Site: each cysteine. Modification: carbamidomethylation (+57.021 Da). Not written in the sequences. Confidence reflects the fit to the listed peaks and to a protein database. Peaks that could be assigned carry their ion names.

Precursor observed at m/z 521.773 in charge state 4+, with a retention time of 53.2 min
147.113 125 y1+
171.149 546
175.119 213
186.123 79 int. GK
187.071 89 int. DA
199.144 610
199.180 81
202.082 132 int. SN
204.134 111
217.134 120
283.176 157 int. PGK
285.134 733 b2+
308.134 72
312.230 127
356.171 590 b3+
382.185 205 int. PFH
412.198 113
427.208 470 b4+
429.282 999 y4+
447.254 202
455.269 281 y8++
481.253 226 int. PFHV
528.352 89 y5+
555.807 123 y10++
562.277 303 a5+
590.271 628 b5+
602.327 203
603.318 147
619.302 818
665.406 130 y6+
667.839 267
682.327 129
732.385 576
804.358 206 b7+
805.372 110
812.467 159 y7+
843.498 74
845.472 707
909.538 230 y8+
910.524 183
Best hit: FHAAYVDAVSNPFHVPGKK, firm
Backbone bonds with an ion: 12 of 18
Observed mass: 2083.063 Da
Order taken from the database: F1-H2, V6-D7, A8-V9, S10-N11, P16-K18
Likely co-fragmented peptide: VVLIGDSGVGK [z=2] - b2+ 199.144, y2+ 204.134, b3+ 312.230, y5+ 447.254, y7+ 619.302, y8+ 732.385, y9+ 845.472

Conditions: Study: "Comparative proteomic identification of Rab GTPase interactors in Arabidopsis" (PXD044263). In terms of species, the sample is from Arabidopsis thaliana. The digestion used trypsin. Instrument: Q Exactive.